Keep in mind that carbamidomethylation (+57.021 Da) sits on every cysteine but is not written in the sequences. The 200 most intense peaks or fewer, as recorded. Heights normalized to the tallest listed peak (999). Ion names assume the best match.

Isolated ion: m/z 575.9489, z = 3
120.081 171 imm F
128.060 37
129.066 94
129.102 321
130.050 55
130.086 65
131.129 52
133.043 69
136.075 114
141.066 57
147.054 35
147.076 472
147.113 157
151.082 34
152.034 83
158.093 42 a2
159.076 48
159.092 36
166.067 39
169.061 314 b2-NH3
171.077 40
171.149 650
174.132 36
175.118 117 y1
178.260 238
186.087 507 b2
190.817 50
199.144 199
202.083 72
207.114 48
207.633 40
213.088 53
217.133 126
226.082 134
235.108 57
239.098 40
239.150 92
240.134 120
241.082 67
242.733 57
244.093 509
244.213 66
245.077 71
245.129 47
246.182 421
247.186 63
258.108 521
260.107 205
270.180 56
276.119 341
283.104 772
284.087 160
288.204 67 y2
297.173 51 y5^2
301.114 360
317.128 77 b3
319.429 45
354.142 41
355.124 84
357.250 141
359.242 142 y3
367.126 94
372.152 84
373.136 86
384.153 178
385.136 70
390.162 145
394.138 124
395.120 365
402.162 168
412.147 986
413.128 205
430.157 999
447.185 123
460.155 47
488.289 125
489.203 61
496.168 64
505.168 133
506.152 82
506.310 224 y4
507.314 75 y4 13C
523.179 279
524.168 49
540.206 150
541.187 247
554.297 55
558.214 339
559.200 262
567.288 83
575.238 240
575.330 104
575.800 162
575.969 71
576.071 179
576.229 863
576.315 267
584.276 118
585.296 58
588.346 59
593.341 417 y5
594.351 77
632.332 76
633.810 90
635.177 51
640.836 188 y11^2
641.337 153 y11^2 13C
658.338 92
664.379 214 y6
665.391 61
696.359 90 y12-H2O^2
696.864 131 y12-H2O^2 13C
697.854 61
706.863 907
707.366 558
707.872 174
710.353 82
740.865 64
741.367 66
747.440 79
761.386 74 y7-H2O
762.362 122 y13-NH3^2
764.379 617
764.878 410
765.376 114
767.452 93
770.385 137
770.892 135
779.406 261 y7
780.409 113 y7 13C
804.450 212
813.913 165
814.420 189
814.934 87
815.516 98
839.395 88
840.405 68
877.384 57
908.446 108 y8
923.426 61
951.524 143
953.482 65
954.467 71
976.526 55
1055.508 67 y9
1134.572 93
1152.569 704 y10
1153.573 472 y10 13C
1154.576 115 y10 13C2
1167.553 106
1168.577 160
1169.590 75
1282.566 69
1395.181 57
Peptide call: GQMEKPFEDASFALR (0.75); GQMQKPFEDASFALR with an M+1 precursor (0.20)
More than one sequence is compatible with the scan.
Precursor neutral mass: 1724.825 Da

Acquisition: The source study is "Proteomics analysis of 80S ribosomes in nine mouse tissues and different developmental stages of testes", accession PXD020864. organism=Mus musculus. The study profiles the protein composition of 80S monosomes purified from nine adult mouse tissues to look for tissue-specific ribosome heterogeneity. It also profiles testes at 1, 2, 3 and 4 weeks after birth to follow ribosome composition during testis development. The sample: material: brain; time: adult; extract: 80S ribosome (monosome) proteins. Peptides were generated by digestion with trypsin. MS2 spectra: HCD, acquired on Orbitrap Fusion Lumos.